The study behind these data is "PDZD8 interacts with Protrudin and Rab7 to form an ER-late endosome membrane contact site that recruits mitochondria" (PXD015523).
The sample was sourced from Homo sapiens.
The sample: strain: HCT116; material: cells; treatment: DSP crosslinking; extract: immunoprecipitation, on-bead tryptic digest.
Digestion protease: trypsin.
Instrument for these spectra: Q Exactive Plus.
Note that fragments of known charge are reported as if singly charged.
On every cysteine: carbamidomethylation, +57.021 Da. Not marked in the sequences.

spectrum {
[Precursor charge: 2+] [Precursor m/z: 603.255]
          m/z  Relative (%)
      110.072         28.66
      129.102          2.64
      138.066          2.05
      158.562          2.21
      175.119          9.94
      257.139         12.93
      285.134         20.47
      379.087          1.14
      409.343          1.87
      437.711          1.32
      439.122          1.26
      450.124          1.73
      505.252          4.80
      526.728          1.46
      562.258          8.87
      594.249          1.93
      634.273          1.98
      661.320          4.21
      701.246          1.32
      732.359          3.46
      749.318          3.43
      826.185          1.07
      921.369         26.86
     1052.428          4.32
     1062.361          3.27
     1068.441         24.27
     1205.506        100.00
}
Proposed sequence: HFGDEDQAMR 0.99
Modifications: none
Elemental formula: C49H72N16O18S
Calculated monoisotopic mass: 1204.4931 Da
Bonds covered: 5 of 9
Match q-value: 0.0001
Precursor neutral mass: 1204.495 Da
Order taken from the database: G3-D4, E5-D6, Q7-M9
Interpreted peaks: imm H = 110.07, y1+ = 175.12, a2+ = 257.14, b2+ = 285.13, y4+ = 505.25, precursor-H2O++ = 594.25, b6+ = 701.25, y6+ = 749.32, y8+ = 921.37, y9+ = 1068.44